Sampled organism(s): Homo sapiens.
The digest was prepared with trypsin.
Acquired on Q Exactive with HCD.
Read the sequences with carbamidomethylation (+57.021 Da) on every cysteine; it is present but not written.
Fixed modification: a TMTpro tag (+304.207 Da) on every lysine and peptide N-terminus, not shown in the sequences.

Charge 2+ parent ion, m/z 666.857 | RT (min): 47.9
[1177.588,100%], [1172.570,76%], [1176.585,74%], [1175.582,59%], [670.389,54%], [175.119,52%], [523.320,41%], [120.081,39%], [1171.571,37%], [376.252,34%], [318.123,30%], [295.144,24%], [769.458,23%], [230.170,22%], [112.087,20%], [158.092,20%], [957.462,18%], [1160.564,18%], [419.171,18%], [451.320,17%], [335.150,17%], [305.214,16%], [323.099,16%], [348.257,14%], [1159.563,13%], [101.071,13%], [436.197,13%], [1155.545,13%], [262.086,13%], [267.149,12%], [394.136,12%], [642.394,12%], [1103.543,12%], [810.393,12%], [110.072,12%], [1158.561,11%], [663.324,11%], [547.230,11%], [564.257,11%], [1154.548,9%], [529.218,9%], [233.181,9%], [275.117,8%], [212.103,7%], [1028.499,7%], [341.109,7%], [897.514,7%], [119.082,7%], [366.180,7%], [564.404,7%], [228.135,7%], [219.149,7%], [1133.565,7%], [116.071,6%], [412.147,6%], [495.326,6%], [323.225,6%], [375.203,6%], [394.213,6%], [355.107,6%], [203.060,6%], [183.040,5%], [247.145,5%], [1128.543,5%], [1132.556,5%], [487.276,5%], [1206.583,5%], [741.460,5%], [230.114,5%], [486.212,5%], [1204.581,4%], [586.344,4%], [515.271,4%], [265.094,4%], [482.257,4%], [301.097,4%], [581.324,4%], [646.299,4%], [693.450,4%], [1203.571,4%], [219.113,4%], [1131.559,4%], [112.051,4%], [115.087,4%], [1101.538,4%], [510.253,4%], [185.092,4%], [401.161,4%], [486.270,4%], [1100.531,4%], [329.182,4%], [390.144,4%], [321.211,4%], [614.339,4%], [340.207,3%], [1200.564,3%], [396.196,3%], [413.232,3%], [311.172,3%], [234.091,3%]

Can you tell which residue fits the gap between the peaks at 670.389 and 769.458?
The separation is 99.069, consistent with valine (V) at residue mass 99.068.

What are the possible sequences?
AFFVQTCR - secure, 99%

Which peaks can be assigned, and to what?
imm. Q at 101.071, imm. R-17 at 112.087, imm. F at 120.081, y1-17 at 158.092, y1 at 175.119, cleaved tag at 305.214, int VQT-18 at 311.172, y2-17 at 318.123, int VQT at 329.182, y2 at 335.150, a1 at 348.257, int FVQ at 375.203, b1 at 376.252, int QTC at 390.144, int FFV at 394.213, y3-17 at 419.171, y3 at 436.197, a2 at 495.326, b2 at 523.320, y4-17 at 547.230, y4 at 564.257, a3 at 642.394, y5-17 at 646.299, y5 at 663.324, b3 at 670.389, a4 at 741.460, b4 at 769.458, y6 at 810.393, b5 at 897.514, y7 at 957.462